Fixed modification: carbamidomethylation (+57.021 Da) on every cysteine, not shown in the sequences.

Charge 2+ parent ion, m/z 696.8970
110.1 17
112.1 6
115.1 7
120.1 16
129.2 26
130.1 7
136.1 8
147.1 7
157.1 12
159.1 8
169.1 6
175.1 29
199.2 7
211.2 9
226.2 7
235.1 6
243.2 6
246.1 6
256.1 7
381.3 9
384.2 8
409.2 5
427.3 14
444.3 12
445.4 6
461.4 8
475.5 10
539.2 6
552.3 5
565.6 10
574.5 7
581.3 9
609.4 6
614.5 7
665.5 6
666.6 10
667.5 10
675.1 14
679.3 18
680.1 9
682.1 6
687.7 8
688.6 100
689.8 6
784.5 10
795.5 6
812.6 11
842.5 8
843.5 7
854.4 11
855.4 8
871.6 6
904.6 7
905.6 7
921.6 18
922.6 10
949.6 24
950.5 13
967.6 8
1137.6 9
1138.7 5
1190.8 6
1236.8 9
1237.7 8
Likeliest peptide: RVGILSWHPTAR, 0.99
Chemical formula: C63H101N21O15
Calculated mass: 1391.7786 Da
Precursor error: +0.6 ppm
Intensity explained: 40%
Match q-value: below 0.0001
Stretches of unproven order: G3-I4, P9-T10
Ions assigned: 175.1 y1; 129.2 a1; 949.6 b8; 110.1 imm(H); 427.3 y4-17; 157.1 y1-18; 444.3 y4; 812.6 b7; 854.4 y7; 784.5 a7; 475.5 b8^2+ or y8-18^2+; 1236.8 y11; 1137.6 y10; 581.3 y5; 1237.7 y11 iso1; 967.6 y8; 159.1 imm(W); 384.2 y6^2+; 256.1 b2; 1190.8 a11; 246.1 y2; 795.5 b7-17; 609.4 b6-17; 409.2 b4-17; 1138.7 y10 iso1

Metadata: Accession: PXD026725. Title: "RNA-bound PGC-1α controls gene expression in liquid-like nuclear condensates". The sample originates from Mus musculus. The protease here was trypsin. Fragment masses are of low resolution, good to about 0.5 m/z.